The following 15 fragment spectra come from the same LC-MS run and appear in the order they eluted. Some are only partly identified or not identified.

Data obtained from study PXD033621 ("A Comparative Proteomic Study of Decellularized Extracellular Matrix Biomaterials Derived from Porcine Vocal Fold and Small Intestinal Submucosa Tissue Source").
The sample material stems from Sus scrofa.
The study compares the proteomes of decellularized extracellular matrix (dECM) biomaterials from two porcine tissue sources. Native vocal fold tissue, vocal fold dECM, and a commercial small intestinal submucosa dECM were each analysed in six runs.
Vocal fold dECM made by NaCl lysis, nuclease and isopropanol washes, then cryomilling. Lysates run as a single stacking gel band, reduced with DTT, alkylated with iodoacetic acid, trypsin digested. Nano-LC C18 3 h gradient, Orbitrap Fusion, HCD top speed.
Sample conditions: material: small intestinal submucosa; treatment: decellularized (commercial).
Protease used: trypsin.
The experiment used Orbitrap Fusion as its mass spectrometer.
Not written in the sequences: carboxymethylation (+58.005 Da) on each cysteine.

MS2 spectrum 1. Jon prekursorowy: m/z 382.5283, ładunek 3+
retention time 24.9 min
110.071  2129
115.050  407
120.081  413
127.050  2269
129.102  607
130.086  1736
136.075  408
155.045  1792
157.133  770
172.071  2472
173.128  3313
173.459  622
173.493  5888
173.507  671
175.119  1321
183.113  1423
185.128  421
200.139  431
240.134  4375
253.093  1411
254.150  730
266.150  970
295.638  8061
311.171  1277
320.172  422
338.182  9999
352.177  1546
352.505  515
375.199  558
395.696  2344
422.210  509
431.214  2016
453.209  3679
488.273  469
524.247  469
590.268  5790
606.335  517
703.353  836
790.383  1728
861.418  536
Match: GNLASIHDYR
P(correct): 99%
Molecular formula: C49H76N16O16
Calculated mass: 1144.5625 Da
Precursor mass error: +0.5 ppm
Backbone bonds with an ion: 8 of 9
Ions assigned:
110.071  2129 immonium H
115.050  407 unassigned
120.081  413 unassigned
127.050  2269 unassigned
129.102  607 unassigned
130.086  1736 unassigned
136.075  408 immonium Y
155.045  1792 b2-NH3
157.133  770 internal LA-CO
172.071  2472 b2
173.128  3313 unassigned
173.459  622 unassigned
173.493  5888 unassigned
173.507  671 unassigned
175.119  1321 y1
183.113  1423 unassigned
185.128  421 internal LA
200.139  431 unassigned
240.134  4375 unassigned
253.093  1411 internal HD
254.150  730 unassigned
266.150  970 unassigned
295.638  8061 y4++
311.171  1277 unassigned
320.172  422 y2-H2O
338.182  9999 y2
352.177  1546 y5++
352.505  515 unassigned
375.199  558 unassigned
395.696  2344 y6++
422.210  509 y7-H2O++
431.214  2016 y7++
453.209  3679 y3
488.273  469 unassigned
524.247  469 unassigned
590.268  5790 y4
606.335  517 unassigned
703.353  836 y5
790.383  1728 y6
861.418  536 y7

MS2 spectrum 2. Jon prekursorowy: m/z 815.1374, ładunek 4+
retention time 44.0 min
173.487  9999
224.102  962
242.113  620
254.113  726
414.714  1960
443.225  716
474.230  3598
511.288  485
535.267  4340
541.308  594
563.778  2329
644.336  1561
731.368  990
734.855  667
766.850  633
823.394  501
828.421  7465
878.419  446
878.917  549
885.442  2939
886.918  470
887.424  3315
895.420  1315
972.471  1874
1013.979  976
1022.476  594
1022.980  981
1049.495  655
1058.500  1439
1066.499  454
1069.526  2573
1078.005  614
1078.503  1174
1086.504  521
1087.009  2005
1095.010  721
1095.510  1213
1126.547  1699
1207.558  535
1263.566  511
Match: MVDKMFGFLGTSGGLPGQEGQAPSGFEDLER
P(correct): 60%
Could also be: other (confidence 40%)
Ions assigned:
173.487  9999 unassigned
224.102  962 internal PSG-H2O
242.113  620 internal PSG
254.113  726 unassigned
414.714  1960 unassigned
443.225  716 unassigned
474.230  3598 unassigned
511.288  485 unassigned
535.267  4340 b9++
541.308  594 unassigned
563.778  2329 b10++
644.336  1561 unassigned
731.368  990 unassigned
734.855  667 unassigned
766.850  633 unassigned
823.394  501 unassigned
828.421  7465 unassigned
878.419  446 unassigned
878.917  549 unassigned
885.442  2939 unassigned
886.918  470 unassigned
887.424  3315 unassigned
895.420  1315 unassigned
972.471  1874 y19++
1013.979  976 unassigned
1022.476  594 unassigned
1022.980  981 unassigned
1049.495  655 y9
1058.500  1439 unassigned
1066.499  454 y21++
1069.526  2573 b9
1078.005  614 unassigned
1078.503  1174 unassigned
1086.504  521 y22-NH3++
1087.009  2005 unassigned
1095.010  721 y22++
1095.510  1213 y22++ 13C
1126.547  1699 b10
1207.558  535 unassigned
1263.566  511 unassigned

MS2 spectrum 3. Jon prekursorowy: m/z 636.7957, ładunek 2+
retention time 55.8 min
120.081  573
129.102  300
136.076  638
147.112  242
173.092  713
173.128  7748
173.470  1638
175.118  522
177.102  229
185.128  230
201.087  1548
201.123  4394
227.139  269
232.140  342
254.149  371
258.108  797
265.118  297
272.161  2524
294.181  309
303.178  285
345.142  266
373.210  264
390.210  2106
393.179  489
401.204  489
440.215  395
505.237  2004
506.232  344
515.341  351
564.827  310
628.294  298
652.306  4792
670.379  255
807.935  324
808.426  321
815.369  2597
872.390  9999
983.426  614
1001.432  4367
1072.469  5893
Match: SLAEGYFDSAGR
P(correct): 99%
Molecular formula: C55H81N15O20
Calculated mass: 1271.5782 Da
Precursor mass error: -1.1 ppm
Backbone bonds with an ion: 10 of 11
Ions assigned:
120.081  573 immonium F
129.102  300 unassigned
136.076  638 immonium Y
147.112  242 unassigned
173.092  713 internal AE-CO
173.128  7748 a2
173.470  1638 unassigned
175.118  522 y1
177.102  229 unassigned
185.128  230 internal LA
201.087  1548 internal AE
201.123  4394 b2
227.139  269 unassigned
232.140  342 y2
254.149  371 b3-H2O
258.108  797 internal AEG
265.118  297 unassigned
272.161  2524 b3
294.181  309 unassigned
303.178  285 y3
345.142  266 unassigned
373.210  264 a4
390.210  2106 y4
393.179  489 unassigned
401.204  489 b4
440.215  395 b5-H2O
505.237  2004 y5
506.232  344 unassigned
515.341  351 unassigned
564.827  310 unassigned
628.294  298 unassigned
652.306  4792 y6
670.379  255 unassigned
807.935  324 unassigned
808.426  321 unassigned
815.369  2597 y7
872.390  9999 y8
983.426  614 y9-H2O
1001.432  4367 y9
1072.469  5893 y10

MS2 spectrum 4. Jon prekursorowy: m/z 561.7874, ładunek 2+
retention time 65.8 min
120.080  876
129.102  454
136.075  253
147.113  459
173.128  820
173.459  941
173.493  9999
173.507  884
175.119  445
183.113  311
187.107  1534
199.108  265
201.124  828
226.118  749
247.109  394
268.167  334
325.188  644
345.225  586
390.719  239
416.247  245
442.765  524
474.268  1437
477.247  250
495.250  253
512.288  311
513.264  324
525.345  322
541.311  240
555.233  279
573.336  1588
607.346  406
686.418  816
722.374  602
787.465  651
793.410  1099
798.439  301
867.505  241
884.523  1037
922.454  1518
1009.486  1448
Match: LSEADFEALK
P(correct): 99%
Molecular formula: C50H79N11O18
Calculated mass: 1121.5605 Da
Precursor mass error: -0.2 ppm
Backbone bonds with an ion: 6 of 9
Ions assigned:
120.080  876 immonium F
129.102  454 y1-H2O
136.075  253 unassigned
147.113  459 y1
173.128  820 a2
173.459  941 unassigned
173.493  9999 unassigned
173.507  884 unassigned
175.119  445 unassigned
183.113  311 b2-H2O
187.107  1534 unassigned
199.108  265 unassigned
201.124  828 b2
226.118  749 unassigned
247.109  394 unassigned
268.167  334 unassigned
325.188  644 unassigned
345.225  586 unassigned
390.719  239 unassigned
416.247  245 unassigned
442.765  524 unassigned
474.268  1437 unassigned
477.247  250 unassigned
495.250  253 unassigned
512.288  311 unassigned
513.264  324 unassigned
525.345  322 unassigned
541.311  240 unassigned
555.233  279 unassigned
573.336  1588 unassigned
607.346  406 y5
686.418  816 unassigned
722.374  602 y6
787.465  651 unassigned
793.410  1099 y7
798.439  301 unassigned
867.505  241 unassigned
884.523  1037 unassigned
922.454  1518 y8
1009.486  1448 y9

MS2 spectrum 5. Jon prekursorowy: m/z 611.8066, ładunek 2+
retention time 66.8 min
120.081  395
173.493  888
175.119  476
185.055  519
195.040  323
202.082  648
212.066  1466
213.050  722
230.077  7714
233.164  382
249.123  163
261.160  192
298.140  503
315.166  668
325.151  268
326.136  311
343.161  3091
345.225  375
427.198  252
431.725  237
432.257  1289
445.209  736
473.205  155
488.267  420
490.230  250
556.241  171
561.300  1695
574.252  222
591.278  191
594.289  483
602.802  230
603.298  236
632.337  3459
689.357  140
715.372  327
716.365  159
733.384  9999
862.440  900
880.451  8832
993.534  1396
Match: DNLFTAESGIR
P(correct): 99%
Molecular formula: C52H83N15O19
Calculated mass: 1221.5990 Da
Precursor mass error: -0.3 ppm
Backbone bonds with an ion: 8 of 10
Ions assigned:
120.081  395 immonium F
173.493  888 unassigned
175.119  476 y1
185.055  519 unassigned
195.040  323 unassigned
202.082  648 a2
212.066  1466 b2-H2O
213.050  722 b2-NH3
230.077  7714 b2
233.164  382 internal LF-CO
249.123  163 internal FT
261.160  192 internal LF
298.140  503 unassigned
315.166  668 a3
325.151  268 b3-H2O
326.136  311 b3-NH3
343.161  3091 b3
345.225  375 y3
427.198  252 unassigned
431.725  237 y8-H2O++
432.257  1289 y4
445.209  736 unassigned
473.205  155 b4-NH3
488.267  420 y9-H2O++
490.230  250 b4
556.241  171 unassigned
561.300  1695 y5
574.252  222 b5-NH3
591.278  191 b5
594.289  483 unassigned
602.802  230 precursor-H2O++
603.298  236 precursor-NH3++
632.337  3459 y6
689.357  140 unassigned
715.372  327 y7-H2O
716.365  159 unassigned
733.384  9999 y7
862.440  900 y8-H2O
880.451  8832 y8
993.534  1396 y9

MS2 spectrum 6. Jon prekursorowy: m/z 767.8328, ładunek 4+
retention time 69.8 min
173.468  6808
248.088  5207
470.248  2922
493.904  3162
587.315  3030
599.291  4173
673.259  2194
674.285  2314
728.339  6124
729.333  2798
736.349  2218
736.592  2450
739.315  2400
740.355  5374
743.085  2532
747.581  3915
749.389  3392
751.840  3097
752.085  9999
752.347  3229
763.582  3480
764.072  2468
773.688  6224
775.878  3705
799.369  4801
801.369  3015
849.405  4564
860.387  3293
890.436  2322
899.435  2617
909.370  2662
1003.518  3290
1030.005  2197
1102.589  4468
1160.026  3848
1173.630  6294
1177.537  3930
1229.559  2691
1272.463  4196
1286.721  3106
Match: VGEGM[Oxidation]NM[Oxidation]GSDFDVFAHITNNTAEEHTGR
P(correct): 90%
Molecular formula: C126H190N38O48S2
Calculated mass: 3067.3036 Da
Precursor mass error: -0.5 ppm
Backbone bonds with an ion: 11 of 27
Ions assigned:
173.468  6808 unassigned
248.088  5207 unassigned
470.248  2922 y4
493.904  3162 y13+++
587.315  3030 unassigned
599.291  4173 y5
673.259  2194 unassigned
674.285  2314 unassigned
728.339  6124 y6
729.333  2798 unassigned
736.349  2218 unassigned
736.592  2450 unassigned
739.315  2400 unassigned
740.355  5374 y13++
743.085  2532 unassigned
747.581  3915 unassigned
749.389  3392 unassigned
751.840  3097 precursor-CH4SO++++
752.085  9999 precursor-CH4SO++++ 13C
752.347  3229 unassigned
763.582  3480 precursor-NH3++++
764.072  2468 unassigned
773.688  6224 unassigned
775.878  3705 y14++
799.369  4801 y7
801.369  3015 unassigned
849.405  4564 y15++
860.387  3293 y23+++
890.436  2322 y16-NH3++
899.435  2617 unassigned
909.370  2662 unassigned
1003.518  3290 unassigned
1030.005  2197 y18++
1102.589  4468 unassigned
1160.026  3848 unassigned
1173.630  6294 unassigned
1177.537  3930 unassigned
1229.559  2691 y11
1272.463  4196 b12
1286.721  3106 unassigned

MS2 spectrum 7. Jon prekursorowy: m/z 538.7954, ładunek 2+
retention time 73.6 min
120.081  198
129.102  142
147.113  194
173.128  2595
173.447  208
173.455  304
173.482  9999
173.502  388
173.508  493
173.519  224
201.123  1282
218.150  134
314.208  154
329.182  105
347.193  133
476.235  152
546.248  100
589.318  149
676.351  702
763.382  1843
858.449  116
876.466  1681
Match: SLLSSLEEAK
P(correct): 99%
Molecular formula: C46H81N11O18
Calculated mass: 1075.5761 Da
Precursor mass error: +0.1 ppm
Backbone bonds with an ion: 8 of 9
Ions assigned:
120.081  198 unassigned
129.102  142 y1-H2O
147.113  194 y1
173.128  2595 a2
173.447  208 unassigned
173.455  304 unassigned
173.482  9999 unassigned
173.502  388 unassigned
173.508  493 unassigned
173.519  224 unassigned
201.123  1282 b2
218.150  134 y2
314.208  154 b3
329.182  105 y3-H2O
347.193  133 y3
476.235  152 y4
546.248  100 unassigned
589.318  149 y5
676.351  702 y6
763.382  1843 y7
858.449  116 y8-H2O
876.466  1681 y8

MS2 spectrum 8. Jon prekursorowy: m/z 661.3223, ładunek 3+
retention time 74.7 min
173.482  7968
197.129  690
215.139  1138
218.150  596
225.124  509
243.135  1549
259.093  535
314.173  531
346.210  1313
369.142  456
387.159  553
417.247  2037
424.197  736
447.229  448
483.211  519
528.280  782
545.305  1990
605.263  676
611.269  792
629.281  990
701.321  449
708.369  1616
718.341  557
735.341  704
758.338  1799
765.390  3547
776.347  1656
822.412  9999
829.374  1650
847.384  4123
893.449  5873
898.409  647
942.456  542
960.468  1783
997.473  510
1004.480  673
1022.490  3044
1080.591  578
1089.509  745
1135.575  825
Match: ELEEQFALEAGGYQAGAAK
P(correct): 99%
Molecular formula: C87H132N22O31
Calculated mass: 1980.9429 Da
Precursor mass error: +1.1 ppm
Backbone bonds with an ion: 13 of 18
Ions assigned:
173.482  7968 unassigned
197.129  690 unassigned
215.139  1138 a2
218.150  596 y2
225.124  509 b2-H2O
243.135  1549 b2
259.093  535 internal EE
314.173  531 internal ALE
346.210  1313 y4
369.142  456 unassigned
387.159  553 unassigned
417.247  2037 y5
424.197  736 unassigned
447.229  448 y10++
483.211  519 b4-H2O
528.280  782 y6-NH3
545.305  1990 y6
605.263  676 unassigned
611.269  792 b5-H2O
629.281  990 b5
701.321  449 unassigned
708.369  1616 y7
718.341  557 unassigned
735.341  704 unassigned
758.338  1799 b6-H2O
765.390  3547 y8
776.347  1656 b6
822.412  9999 y9
829.374  1650 b7-H2O
847.384  4123 b7
893.449  5873 y10
898.409  647 unassigned
942.456  542 b8-H2O
960.468  1783 b8
997.473  510 unassigned
1004.480  673 y11-H2O
1022.490  3044 y11
1080.591  578 unassigned
1089.509  745 b9
1135.575  825 y12

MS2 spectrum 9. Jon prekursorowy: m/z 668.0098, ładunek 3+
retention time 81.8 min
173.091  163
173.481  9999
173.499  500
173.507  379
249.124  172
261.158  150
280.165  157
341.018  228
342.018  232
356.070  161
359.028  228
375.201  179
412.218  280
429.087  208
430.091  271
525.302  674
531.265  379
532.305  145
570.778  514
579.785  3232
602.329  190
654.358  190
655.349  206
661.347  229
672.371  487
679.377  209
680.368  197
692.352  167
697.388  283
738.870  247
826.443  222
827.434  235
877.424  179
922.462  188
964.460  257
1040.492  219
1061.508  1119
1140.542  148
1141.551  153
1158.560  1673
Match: ATPTVNLFPPSSEELGTNK
P(correct): 99%
Molecular formula: C88H140N22O31
Calculated mass: 2001.0055 Da
Precursor mass error: +1.0 ppm
Backbone bonds with an ion: 9 of 18
Ions assigned:
173.091  163 b2
173.481  9999 unassigned
173.499  500 unassigned
173.507  379 unassigned
249.124  172 unassigned
261.158  150 y2
280.165  157 unassigned
341.018  228 unassigned
342.018  232 unassigned
356.070  161 unassigned
359.028  228 unassigned
375.201  179 internal NLF
412.218  280 internal PTVN
429.087  208 unassigned
430.091  271 unassigned
525.302  674 internal PTVNL
531.265  379 y10++
532.305  145 y5
570.778  514 y11-H2O++
579.785  3232 y11++
602.329  190 unassigned
654.358  190 unassigned
655.349  206 unassigned
661.347  229 y6
672.371  487 internal PTVNLF
679.377  209 b7-H2O
680.368  197 b7-NH3
692.352  167 unassigned
697.388  283 b7
738.870  247 unassigned
826.443  222 b8-H2O
827.434  235 b8-NH3
877.424  179 y8
922.462  188 unassigned
964.460  257 y9
1040.492  219 unassigned
1061.508  1119 y10
1140.542  148 y11-H2O
1141.551  153 y11-NH3
1158.560  1673 y11

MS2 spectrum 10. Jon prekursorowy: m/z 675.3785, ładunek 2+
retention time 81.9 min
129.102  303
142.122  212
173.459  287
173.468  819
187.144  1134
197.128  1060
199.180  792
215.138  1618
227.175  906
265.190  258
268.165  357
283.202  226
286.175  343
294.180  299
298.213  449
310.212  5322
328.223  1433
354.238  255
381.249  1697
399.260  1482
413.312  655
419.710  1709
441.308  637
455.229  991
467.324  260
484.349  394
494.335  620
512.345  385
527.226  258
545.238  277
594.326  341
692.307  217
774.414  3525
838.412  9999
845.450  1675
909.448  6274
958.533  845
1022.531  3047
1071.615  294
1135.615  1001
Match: LTLLAPM[Oxidation]NSVFK
P(correct): 99%
Molecular formula: C62H104N14O17S
Calculated mass: 1348.7425 Da
Precursor mass error: -0.0 ppm
Backbone bonds with an ion: 6 of 11
Ions assigned:
129.102  303 y1-H2O
142.122  212 unassigned
173.459  287 unassigned
173.468  819 unassigned
187.144  1134 a2
197.128  1060 b2-H2O
199.180  792 internal LL-CO
215.138  1618 b2
227.175  906 internal LL
265.190  258 unassigned
268.165  357 unassigned
283.202  226 unassigned
286.175  343 unassigned
294.180  299 y2
298.213  449 internal LLA
310.212  5322 b3-H2O
328.223  1433 b3
354.238  255 unassigned
381.249  1697 unassigned
399.260  1482 internal TLLA
413.312  655 a4
419.710  1709 y7++
441.308  637 b4
455.229  991 y8++
467.324  260 unassigned
484.349  394 a5
494.335  620 b5-H2O
512.345  385 b5
527.226  258 unassigned
545.238  277 internal PM[Oxidation]NSV
594.326  341 y5
692.307  217 internal PM[Oxidation]NSVF
774.414  3525 y7-CH4SO
838.412  9999 y7
845.450  1675 y8-CH4SO
909.448  6274 y8
958.533  845 y9-CH4SO
1022.531  3047 y9
1071.615  294 y10-CH4SO
1135.615  1001 y10

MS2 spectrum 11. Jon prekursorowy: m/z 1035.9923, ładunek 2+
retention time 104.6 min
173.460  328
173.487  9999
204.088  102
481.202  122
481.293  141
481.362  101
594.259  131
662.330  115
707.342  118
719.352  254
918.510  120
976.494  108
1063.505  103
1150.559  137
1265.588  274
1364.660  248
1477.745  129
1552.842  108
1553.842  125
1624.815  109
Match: ADIM[Oxidation]FLVDSSGSIGPENFR
P(correct): 90%
Molecular formula: C90H139N23O31S
Calculated mass: 2069.9728 Da
Precursor mass error: -1.3 ppm
Backbone bonds with an ion: 8 of 18
Ions assigned:
173.460  328 unassigned
173.487  9999 unassigned
204.088  102 unassigned
481.202  122 unassigned
481.293  141 unassigned
481.362  101 unassigned
594.259  131 b5
662.330  115 y5
707.342  118 b6
719.352  254 y6
918.510  120 unassigned
976.494  108 y9
1063.505  103 unassigned
1150.559  137 y11
1265.588  274 y12
1364.660  248 y13
1477.745  129 y14
1552.842  108 unassigned
1553.842  125 unassigned
1624.815  109 y15

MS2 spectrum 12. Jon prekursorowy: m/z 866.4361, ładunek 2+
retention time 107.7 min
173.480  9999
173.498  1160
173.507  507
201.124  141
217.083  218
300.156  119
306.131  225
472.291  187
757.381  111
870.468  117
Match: EVALESQLQSLEVTDA
P(correct): 90%
Molecular formula: C73H122N18O30
Calculated mass: 1730.8574 Da
Precursor mass error: +0.1 ppm
Backbone bonds with an ion: 4 of 15
Ions assigned:
173.480  9999 unassigned
173.498  1160 unassigned
173.507  507 unassigned
201.124  141 a2
217.083  218 unassigned
300.156  119 b3
306.131  225 y3
472.291  187 unassigned
757.381  111 b7
870.468  117 b8

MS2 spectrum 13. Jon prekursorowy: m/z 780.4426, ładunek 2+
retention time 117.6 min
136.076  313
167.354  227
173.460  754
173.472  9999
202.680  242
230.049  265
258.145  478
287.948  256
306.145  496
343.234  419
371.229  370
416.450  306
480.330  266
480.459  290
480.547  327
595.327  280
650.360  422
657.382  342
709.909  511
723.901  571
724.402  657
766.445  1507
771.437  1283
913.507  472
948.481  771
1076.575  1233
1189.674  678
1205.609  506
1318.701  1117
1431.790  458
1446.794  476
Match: LKEIAFPRTDELK
P(correct): 90%
Molecular formula: C71H118N18O21
Calculated mass: 1558.8719 Da
Precursor mass error: -0.8 ppm
Backbone bonds with an ion: 4 of 12
Ions assigned:
136.076  313 unassigned
167.354  227 unassigned
173.460  754 unassigned
173.472  9999 unassigned
202.680  242 unassigned
230.049  265 unassigned
258.145  478 unassigned
287.948  256 unassigned
306.145  496 unassigned
343.234  419 a3
371.229  370 b3
416.450  306 unassigned
480.330  266 unassigned
480.459  290 unassigned
480.547  327 unassigned
595.327  280 y10++
650.360  422 unassigned
657.382  342 unassigned
709.909  511 unassigned
723.901  571 y12++
724.402  657 y12++ 13C
766.445  1507 unassigned
771.437  1283 precursor-H2O++
913.507  472 unassigned
948.481  771 unassigned
1076.575  1233 y9
1189.674  678 unassigned
1205.609  506 unassigned
1318.701  1117 y11
1431.790  458 unassigned
1446.794  476 y12

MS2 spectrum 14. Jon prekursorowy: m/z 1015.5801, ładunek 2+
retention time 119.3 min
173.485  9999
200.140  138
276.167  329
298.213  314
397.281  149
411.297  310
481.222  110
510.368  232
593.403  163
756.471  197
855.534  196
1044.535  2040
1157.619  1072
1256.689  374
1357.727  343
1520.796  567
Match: ALLLVYTVLPSGEVIADTR
P(correct): 90%
Molecular formula: C93H156N22O28
Calculated mass: 2029.1459 Da
Precursor mass error: -0.1 ppm
Backbone bonds with an ion: 8 of 18
Ions assigned:
173.485  9999 unassigned
200.140  138 unassigned
276.167  329 y2
298.213  314 b3
397.281  149 unassigned
411.297  310 b4
481.222  110 unassigned
510.368  232 b5
593.403  163 unassigned
756.471  197 b7-H2O
855.534  196 b8-H2O
1044.535  2040 y10
1157.619  1072 y11
1256.689  374 y12
1357.727  343 y13
1520.796  567 y14

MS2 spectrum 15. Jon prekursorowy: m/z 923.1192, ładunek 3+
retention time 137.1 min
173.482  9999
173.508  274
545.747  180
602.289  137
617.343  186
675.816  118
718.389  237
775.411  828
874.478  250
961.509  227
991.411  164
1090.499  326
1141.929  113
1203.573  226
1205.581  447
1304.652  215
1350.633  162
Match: ACEKDSLADVIFLVDESVGTSQNLR
P(correct): 90%
Molecular formula: C117H191N31O44S
Calculated mass: 2766.3382 Da
Precursor mass error: -0.9 ppm
Backbone bonds with an ion: 11 of 24
Ions assigned:
173.482  9999 unassigned
173.508  274 unassigned
545.747  180 b10++
602.289  137 b11++
617.343  186 y5
675.816  118 b12++
718.389  237 y6
775.411  828 y7
874.478  250 y8
961.509  227 y9
991.411  164 b9
1090.499  326 unassigned
1141.929  113 unassigned
1203.573  226 b11
1205.581  447 y11
1304.652  215 y12
1350.633  162 b12